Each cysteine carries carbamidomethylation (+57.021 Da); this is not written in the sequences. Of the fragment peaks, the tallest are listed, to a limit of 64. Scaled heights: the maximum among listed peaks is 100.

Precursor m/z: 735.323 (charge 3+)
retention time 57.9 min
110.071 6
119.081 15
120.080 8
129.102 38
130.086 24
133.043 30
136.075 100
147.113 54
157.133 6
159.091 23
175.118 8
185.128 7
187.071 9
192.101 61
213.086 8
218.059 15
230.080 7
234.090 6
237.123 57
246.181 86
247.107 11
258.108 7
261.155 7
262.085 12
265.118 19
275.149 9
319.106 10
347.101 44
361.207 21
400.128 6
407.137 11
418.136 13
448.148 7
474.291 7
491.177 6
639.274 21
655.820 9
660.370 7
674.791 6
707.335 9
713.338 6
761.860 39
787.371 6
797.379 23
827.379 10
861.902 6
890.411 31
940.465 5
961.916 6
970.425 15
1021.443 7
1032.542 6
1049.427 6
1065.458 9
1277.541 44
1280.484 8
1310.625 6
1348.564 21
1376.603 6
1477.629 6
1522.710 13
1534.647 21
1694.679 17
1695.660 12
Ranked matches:
- YTCGEAPDYDRSQ[Deamidated]WLDVK (firm)
Cleavages seen: 13 of 17; From protein: Glutathione S-transferase Mu 3 (GSTM3, P21266); Observed mass: 2202.947 Da; Order not fixed by the main ion series: Y1-T2, Y9-D10, R11-Q13
Peaks accounted for: 129.102 is y1-18, 130.086 is y1-17, 133.043 is imm. C(cam), 136.075 is imm. Y, 147.113 is y1, 159.091 is imm. W, 187.071 is int. GE, 213.086 is int. PD, 218.059 is int. CG, 234.090 is int. TC-28, 237.123 is a2, 246.181 is y2, 247.107 is b2-18, 258.108 is int. GEA, 262.085 is int. TC, 265.118 is b2, 319.106 is int. TCG, 347.101 is int. CGE, 361.207 is y3, 407.137 is b3-18, 418.136 is int. CGEA, 448.148 is int. TCGE, 474.291 is y4, 491.177 is int. PDYD, 655.820 is y10(2+), 660.370 is y5, 713.338 is y11(2+), 761.860 is y12(2+), 797.379 is y13(2+), 861.902 is y14(2+), 890.411 is y15(2+), 961.916 is y16-17(2+), 970.425 is y16(2+), 1032.542 is y8, 1310.625 is y10, 1522.710 is y12

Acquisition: The sample was taken from Homo sapiens. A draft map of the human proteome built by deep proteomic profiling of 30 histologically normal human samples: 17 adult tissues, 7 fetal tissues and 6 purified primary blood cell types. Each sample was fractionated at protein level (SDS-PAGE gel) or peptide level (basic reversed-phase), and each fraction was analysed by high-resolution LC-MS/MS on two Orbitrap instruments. Sample details: clinical group: histologically normal; time: adult; material: ovary; extract: SDS-PAGE gel protein fractionation; method: gel fractionation, LTQ Orbitrap Elite; fraction: 21. Proteins were proteolysed with trypsin. Fragmentation = HCD.